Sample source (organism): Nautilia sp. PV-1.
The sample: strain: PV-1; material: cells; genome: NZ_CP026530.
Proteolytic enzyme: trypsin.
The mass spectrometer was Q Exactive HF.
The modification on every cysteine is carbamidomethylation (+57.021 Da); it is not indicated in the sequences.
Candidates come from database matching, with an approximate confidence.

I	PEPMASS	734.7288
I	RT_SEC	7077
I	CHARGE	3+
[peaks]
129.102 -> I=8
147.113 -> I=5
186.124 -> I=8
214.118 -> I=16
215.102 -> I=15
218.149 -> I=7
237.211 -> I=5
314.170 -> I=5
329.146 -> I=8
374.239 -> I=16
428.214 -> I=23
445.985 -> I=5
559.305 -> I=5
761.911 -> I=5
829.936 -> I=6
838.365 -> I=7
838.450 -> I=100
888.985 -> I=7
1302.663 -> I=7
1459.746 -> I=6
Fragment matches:
129.102,y(1)-H2O
147.113,y(1)
186.124,VN-CO internal
214.118,VN internal
215.102,b(2)
218.149,y(2)
314.170,b(3)
329.146,DVN internal
374.239,y(4)
428.214,b(4)
829.936,y(16)-NH3^2
838.450,y(16)^2
Shortlist:
1. VDVNVPGCPPRPQAIIDGVAK, probability 0.90
PTMs: only the fixed ones | Mass error: +0.9 ppm | Intensity explained: 82% | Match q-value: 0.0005 | Protein: Hydrogenase-4 component I (NAMH_1060, B9LA01) | Position in protein: 109-129 | Neutral mass: 2201.165 Da | Stretches of unproven order: V1-D2, P6-D17, G18-V19